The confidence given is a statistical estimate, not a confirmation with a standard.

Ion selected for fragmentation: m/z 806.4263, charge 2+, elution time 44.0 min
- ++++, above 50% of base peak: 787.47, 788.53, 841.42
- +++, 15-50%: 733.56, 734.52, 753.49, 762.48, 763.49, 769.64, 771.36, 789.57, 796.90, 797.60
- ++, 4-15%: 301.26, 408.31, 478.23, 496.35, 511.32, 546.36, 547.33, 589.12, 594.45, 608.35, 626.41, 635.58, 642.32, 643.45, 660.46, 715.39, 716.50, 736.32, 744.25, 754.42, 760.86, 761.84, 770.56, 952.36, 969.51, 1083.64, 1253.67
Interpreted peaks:
478.23 → y4-18
496.35 → y4
511.32 → b6-18
744.25 → y6
753.49 → b8-18
771.36 → b8
797.60 → parent-18(2+)
841.42 → y7
969.51 → y8 or b10
1083.64 → y9
1253.67 → y11
Suggested sequence: LGTSGLNQPTFQQSK[+6.0201] 0.99
Theoretical neutral mass: 1610.8360 Da | Explained intensity: 26% | Backbone bonds with an ion: 5 of 14 | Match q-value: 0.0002 | Protein: CCR4-NOT transcription complex subunit 1 (Cnot1, Q6ZQ08) | Position in protein: 808-822 | Order not fixed by the main ion series: L1-S4, G5-L6, N7-Q8, T10-F11, Q12-K15

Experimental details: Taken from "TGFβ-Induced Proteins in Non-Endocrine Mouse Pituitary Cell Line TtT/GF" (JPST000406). The biological source of the sample is Mus musculus. The peptides come from proteins digested with trypsin. Measurements were performed with LTQ Orbitrap as the instrument. Fragment m/z values are accurate only to about 0.5.